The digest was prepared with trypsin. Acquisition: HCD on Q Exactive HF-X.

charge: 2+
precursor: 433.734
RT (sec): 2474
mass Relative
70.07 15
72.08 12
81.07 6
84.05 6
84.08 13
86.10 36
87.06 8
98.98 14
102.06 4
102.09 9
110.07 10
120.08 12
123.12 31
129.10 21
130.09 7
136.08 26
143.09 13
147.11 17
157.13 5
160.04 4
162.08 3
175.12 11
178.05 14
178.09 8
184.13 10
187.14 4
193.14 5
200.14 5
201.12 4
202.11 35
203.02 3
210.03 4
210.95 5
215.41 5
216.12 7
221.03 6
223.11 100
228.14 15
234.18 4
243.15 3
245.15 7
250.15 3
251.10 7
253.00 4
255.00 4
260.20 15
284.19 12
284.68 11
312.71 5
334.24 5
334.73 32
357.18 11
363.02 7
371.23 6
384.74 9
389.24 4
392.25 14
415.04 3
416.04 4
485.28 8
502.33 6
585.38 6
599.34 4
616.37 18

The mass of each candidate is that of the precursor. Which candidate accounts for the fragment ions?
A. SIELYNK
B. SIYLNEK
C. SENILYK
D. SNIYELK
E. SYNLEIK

E

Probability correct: 0.99
What each peak is:
147.11 → y(1) +K
260.20 → y(2) +I
389.24 → y(3) +E
502.33 → y(4) +L
616.37 → y(5) +N
251.10 → b(2) +SY
129.10 → y(1)-H2O
130.09 → y(1)-NH3
371.23 → y(3)-H2O
599.34 → y(5)-NH3
223.11 → a(2)
357.18 → int(NLE)
84.05 → imm E-H2O
84.08 → imm K-NH3
86.10 → imm L/I
87.06 → imm N
102.06 → imm E
136.08 → imm Y